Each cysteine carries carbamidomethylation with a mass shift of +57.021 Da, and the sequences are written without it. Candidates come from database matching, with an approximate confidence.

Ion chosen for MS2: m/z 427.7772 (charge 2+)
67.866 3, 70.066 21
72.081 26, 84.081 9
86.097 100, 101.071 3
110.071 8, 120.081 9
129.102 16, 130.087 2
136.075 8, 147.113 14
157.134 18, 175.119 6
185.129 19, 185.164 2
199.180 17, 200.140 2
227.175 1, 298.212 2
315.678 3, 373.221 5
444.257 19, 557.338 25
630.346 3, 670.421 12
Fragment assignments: 175.119 [y1 +R]; 373.221 [y3 +PT]; 444.257 [y4 +A]; 557.338 [y5 +I]; 670.421 [y6 +I]; 185.129 [b2 +AL]; 298.212 [b3 +I]; 157.134 [a2]; 199.180 [int LI-CO]; 227.175 [int LI]; 70.066 [imm(P)]; 86.097 [imm(L/I)]
Top hit: ALIIAPTR
Match confidence: 50%
Lower-ranked matches: ALILAPTR (prob. 50%)
I/L variants: identical fragment masses.

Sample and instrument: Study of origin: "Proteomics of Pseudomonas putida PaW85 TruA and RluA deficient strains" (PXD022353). Derived from Pseudomonas putida KT2440. The sample: strain: PaW85 (KT2440 isogenic); material: whole cells; genotype: rluA deletion; medium: M9 glucose + casamino acids; time: mid-log phase. Digestion protease: trypsin. Instrument for these spectra: LTQ Orbitrap XL.